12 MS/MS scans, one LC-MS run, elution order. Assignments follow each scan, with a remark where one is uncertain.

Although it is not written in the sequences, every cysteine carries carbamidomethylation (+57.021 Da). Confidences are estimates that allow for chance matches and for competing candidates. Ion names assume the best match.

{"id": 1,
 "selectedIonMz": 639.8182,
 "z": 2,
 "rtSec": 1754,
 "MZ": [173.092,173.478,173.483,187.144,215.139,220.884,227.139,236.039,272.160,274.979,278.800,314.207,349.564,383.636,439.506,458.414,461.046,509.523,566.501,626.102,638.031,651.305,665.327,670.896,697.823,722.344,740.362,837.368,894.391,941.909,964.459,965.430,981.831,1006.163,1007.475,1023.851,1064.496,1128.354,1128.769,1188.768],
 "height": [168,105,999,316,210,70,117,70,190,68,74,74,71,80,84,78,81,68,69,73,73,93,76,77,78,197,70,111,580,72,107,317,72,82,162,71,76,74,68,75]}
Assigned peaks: y(7) 651.305, y(8) 722.344, y(9) 837.368, y(10) 894.391, y(11) 965.430, y(12) 1064.496, b(2) 215.139, b(3) 314.207, a(2) 187.144
Sequence: TLVAGDAASSGSSR 90%
Mods: none | Source protein: CoA carboxyltransferase N-terminal domain-containing protein (CHLRE_12g484000v5, A0A2K3D1L8)

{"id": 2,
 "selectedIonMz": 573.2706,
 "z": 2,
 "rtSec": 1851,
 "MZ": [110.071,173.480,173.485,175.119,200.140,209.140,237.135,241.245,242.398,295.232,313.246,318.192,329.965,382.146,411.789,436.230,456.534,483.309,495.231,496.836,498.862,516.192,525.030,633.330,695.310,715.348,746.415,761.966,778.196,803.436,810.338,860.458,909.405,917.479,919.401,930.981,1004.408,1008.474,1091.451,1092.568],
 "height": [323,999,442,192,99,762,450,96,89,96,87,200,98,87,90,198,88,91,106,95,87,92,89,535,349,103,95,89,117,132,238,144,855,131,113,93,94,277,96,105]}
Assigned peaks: y(1) 175.119, y(3) 436.230, y(6) 695.310, y(7) 810.338, y(8) 909.405, y(9) 1008.474, b(2) 237.135, b(3)-H2O 318.192, a(2) 209.140, immonium H 110.071
Sequence: HVVDSGDFNR 99%
Mods: none | Source protein: aspartate carbamoyltransferase (CHLRE_02g079700v5, A0A2K3E0J4)

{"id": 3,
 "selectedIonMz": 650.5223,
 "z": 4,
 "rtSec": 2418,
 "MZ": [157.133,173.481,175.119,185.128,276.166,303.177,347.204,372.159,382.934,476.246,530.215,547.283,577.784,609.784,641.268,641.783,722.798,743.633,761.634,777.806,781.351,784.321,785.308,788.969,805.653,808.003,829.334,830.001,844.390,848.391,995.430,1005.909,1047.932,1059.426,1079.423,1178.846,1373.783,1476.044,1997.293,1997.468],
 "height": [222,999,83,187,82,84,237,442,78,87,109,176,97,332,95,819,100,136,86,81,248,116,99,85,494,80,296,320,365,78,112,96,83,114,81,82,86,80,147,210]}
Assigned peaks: y(1) 175.119, y(2) 303.177, y(7) 844.390, y(12)++ 722.798, y(16)++ 1005.909, y(17)++ 1079.423, y(18)+++ 743.633, y(20)+++ 805.653, y(21)+++ 829.334, b(2) 185.128, a(2) 157.133
Sequence: LADAAM[+15.9949]DQHWSTHCDPNNSEQR 90%
Mods: oxidation on M6 | Source protein: glutathione transferase (CHLRE_17g742450v5, A0A2K3CRT9)
Likely also present: QLM[+15.9949]MSM[+15.9949]AEATR [z=2] - y(2) 276.166, y(3) 347.204, y(4) 476.246, y(5) 547.283, y(7) 781.351, y(9) 1059.426

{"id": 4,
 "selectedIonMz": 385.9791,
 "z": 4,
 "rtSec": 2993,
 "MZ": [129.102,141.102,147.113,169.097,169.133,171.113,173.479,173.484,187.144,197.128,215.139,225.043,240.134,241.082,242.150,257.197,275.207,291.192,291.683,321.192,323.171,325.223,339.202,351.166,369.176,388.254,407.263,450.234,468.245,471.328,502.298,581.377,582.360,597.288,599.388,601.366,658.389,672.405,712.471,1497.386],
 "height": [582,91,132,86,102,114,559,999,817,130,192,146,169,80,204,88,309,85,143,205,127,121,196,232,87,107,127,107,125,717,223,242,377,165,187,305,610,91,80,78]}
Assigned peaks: y(1) 147.113, y(2) 275.207, y(4) 471.328, y(5) 599.388, y(6) 712.471, y(7)++ 407.263, y(1)-H2O 129.102, y(2)-H2O 257.197, y(5)-NH3 582.360, y(5)-NH3++ 291.683, b(2)-H2O 240.134, b(3)-H2O 339.202, b(4)-H2O 468.245, b(5)-H2O 597.288, internal-PVK 325.223
Sequence: EKVEELTIQPVKK 99%
Mods: none | Source protein: 3-phosphoshikimate 1-carboxyvinyltransferase (CHLRE_03g181300v5, A8JH48)

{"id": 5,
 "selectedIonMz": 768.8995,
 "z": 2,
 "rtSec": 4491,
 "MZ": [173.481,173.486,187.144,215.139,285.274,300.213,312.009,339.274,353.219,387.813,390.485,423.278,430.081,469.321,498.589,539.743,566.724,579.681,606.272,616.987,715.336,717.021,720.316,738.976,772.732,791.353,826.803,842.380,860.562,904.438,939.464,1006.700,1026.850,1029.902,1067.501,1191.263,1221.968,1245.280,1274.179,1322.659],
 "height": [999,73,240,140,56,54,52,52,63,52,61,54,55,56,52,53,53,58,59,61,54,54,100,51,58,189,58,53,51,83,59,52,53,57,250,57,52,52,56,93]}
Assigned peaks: y(5) 606.272, y(6) 720.316, y(7) 791.353, y(8) 904.438, y(9) 1067.501, y(12) 1322.659, b(2) 215.139, b(4)-H2O 353.219, a(2) 187.144
Sequence: TIVGVYIANEENSK 90%
Mods: none | Source protein: Peptidase M20 dimerisation domain-containing protein (CHLRE_02g105500v5, A8I459)

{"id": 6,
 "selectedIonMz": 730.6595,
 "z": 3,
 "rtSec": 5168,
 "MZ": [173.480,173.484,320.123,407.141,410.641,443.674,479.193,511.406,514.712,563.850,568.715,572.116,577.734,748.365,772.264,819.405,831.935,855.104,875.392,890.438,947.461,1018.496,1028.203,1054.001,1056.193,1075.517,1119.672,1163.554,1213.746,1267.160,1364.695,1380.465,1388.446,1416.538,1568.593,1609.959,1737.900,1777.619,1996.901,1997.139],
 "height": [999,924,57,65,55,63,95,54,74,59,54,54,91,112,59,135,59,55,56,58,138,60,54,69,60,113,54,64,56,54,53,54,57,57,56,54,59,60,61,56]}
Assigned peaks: y(6) 748.365, y(7) 819.405, y(8) 890.438, y(9) 947.461, y(10) 1018.496, y(11) 1075.517, b(3) 407.141
Sequence: M[+15.9949]CVSTYQAASGAGAAAMEELR 90%
Mods: oxidation on M1 | Source protein: aspartate-semialdehyde dehydrogenase (CHLRE_09g389689v5, A8J173)

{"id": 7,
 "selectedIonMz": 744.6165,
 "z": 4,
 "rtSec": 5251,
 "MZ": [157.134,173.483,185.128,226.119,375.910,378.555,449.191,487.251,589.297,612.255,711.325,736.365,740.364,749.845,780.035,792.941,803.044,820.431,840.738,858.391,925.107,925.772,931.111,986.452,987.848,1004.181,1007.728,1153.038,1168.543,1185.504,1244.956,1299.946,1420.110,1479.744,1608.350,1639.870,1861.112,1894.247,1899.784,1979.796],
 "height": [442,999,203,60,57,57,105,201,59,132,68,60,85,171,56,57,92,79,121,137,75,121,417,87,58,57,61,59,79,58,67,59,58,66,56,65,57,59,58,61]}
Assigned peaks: y(4) 487.251, y(13)++ 749.845, y(18)++ 986.452, y(21)++ 1168.543, y(22)+++ 803.044, y(23)+++ 840.738, y(26)+++ 931.111, b(2) 185.128, a(2) 157.134, parent-NH3++++ 740.364
Sequence: ALGDVLAHQVGVTSEPDHSTMELTPQDK 90%
Mods: none | Source protein: PPM-type phosphatase domain-containing protein (CHLRE_01g030200v5, A8HQG8)

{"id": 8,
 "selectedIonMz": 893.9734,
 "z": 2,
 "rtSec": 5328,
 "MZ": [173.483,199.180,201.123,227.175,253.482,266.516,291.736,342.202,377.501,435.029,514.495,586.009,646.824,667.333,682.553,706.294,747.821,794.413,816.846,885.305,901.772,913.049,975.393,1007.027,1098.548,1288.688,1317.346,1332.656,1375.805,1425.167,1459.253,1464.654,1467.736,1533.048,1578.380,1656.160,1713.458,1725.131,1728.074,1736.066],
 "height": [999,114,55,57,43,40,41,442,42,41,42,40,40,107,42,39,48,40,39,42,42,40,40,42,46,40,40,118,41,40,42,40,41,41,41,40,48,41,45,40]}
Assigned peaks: y(12) 1332.656, b(2) 227.175, b(3) 342.202, a(2) 199.180
Sequence: LIDIPVSNCLNSNVTK 60%

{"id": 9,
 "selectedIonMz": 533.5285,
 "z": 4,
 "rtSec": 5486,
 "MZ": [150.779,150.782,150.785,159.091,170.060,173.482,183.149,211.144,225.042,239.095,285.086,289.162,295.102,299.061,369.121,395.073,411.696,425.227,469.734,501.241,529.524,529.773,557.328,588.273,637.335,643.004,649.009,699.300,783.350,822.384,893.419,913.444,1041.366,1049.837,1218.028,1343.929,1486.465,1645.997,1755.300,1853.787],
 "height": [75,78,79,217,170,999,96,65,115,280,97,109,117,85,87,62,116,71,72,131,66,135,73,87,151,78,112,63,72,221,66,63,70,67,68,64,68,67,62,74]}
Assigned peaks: y(2) 289.162, y(4) 501.241, y(5) 588.273, y(7) 822.384, y(7)++ 411.696, y(8) 893.419, y(12)++ 637.335, y(12)+++ 425.227, y(18)+++ 649.009, b(8)-NH3++ 469.734, immonium W 159.091
Sequence: WDVSKLEPLVAAPHSPDNR 90%
Mods: none | Source protein: Aconitase/3-isopropylmalate dehydratase large subunit alpha/beta/alpha domain-containing protein (CHLRE_01g004500v5, A8JG03)

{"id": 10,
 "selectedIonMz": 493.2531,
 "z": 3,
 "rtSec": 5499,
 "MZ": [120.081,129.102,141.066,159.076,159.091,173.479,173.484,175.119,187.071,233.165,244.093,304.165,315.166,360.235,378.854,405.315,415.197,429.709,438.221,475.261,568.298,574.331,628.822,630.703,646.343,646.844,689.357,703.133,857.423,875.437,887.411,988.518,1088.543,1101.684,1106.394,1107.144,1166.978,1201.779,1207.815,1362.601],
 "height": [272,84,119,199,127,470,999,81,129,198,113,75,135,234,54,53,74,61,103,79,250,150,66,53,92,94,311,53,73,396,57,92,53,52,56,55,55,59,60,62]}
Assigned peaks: y(1) 175.119, y(3) 360.235, y(4) 475.261, y(5) 574.331, y(6) 689.357, y(7) 875.437, y(7)++ 438.221, y(8) 988.518, y(9)++ 568.298, y(11)++ 646.343, b(2) 187.071, b(3) 244.093, y(7)-H2O 857.423, y(7)-NH3++ 429.709, a(2) 159.076, internal-GVF 304.165, internal-LWD 415.197, immonium F 120.081, immonium W 159.091, y(11)++ isotope 646.844
Sequence: GEGVFLWDVDGKR 99%
Mods: none | Source protein: Ornithine aminotransferase (CHLRE_11g474800v5, A8JFR4)

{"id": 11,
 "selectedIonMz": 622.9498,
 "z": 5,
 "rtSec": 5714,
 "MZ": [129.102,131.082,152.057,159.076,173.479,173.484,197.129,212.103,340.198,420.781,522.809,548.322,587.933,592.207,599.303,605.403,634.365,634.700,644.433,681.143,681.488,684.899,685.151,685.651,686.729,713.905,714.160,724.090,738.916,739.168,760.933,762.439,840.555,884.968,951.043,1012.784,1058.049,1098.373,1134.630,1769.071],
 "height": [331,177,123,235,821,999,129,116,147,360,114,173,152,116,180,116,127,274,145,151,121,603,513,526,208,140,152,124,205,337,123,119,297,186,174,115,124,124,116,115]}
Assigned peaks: y(6) 644.433, y(8) 840.555, y(8)++ 420.781, y(11)++ 605.403, y(17)++ 951.043, y(17)+++ 634.365, y(20)+++ 724.090, b(2) 159.076, y(1)-H2O 129.102, a(2) 131.082, y(17)+++ isotope 634.700
Sequence: ASTDPNKLNLGVGAYRDEQLKPVVLSVVK 60%

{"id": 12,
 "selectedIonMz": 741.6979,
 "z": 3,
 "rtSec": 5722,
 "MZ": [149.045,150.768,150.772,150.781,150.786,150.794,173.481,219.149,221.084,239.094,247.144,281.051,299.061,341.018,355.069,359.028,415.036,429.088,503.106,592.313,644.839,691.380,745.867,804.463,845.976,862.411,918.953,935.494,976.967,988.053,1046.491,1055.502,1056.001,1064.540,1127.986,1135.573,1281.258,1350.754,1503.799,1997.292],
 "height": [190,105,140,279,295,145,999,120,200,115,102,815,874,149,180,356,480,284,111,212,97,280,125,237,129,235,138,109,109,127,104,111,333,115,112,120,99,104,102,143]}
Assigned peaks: y(5) 592.313, y(6) 691.380, y(7) 804.463, y(14)++ 862.411, y(15)++ 918.953, y(18)++ 1055.502, y(18)-H2O++ 1046.491
Sequence: IGTDIEDNKCSWLVCTALK 90%
Mods: only the fixed ones | Source protein: Uncharacterized protein (CHLRE_03g207700v5, A8IX41)

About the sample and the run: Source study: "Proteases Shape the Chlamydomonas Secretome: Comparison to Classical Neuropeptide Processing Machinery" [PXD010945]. The biological material was derived from Chlamydomonas reinhardtii. Soluble mating secretome separated by SDS-PAGE, gel slices in-gel digested with trypsin; nanoUPLC C18 reversed-phase, 3-35% acetonitrile gradient, Orbitrap Fusion DDA; Mascot search. Enzymatic digestion was performed using trypsin. For these measurements the instrument was Orbitrap Fusion and fragmentation was done by HCD.